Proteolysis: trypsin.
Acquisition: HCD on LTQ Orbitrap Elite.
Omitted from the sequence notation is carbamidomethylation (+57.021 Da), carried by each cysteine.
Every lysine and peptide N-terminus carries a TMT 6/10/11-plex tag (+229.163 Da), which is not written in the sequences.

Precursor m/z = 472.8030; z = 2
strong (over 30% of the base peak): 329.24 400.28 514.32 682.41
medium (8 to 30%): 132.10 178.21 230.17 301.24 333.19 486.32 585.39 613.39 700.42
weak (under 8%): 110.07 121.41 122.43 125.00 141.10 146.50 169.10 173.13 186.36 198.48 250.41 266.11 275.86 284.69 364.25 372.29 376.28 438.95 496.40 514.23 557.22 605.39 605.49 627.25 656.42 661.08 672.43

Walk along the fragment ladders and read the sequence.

The precursor appears at m/z 472.8030 with charge 2+; its neutral mass is 943.591 Da.

The b-ion series, read from the N-terminus, with a start of 1.007 (one proton):
b1 329.24: +328.23 = V with the terminal +229.16
b2 400.28: +71.04 = A
b3 514.32: +114.04 = N
b4 613.39: +99.07 = V
b5 700.42: +87.03 = S
MH+ - H2O - last b ion: 226.17 = perhaps L/I + L/I

Together the steps give VANVS(226.17 Da), with each open stretch written as its mass.

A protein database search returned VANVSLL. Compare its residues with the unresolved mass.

226.17: LL, 226.168 by calculation
The peptide's calculated mass is 943.591 Da.

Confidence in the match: confident
Peaks accounted for: 514.32 [b3], 682.41 [b5-H2O], 329.24 [b1], 400.28 [b2], 613.39 [b4], 230.17 [cleaved tag], 585.39 [a4], 700.42 [b5], 301.24 [a1], 132.10 [y1], 486.32 [a3], 672.43 [a5]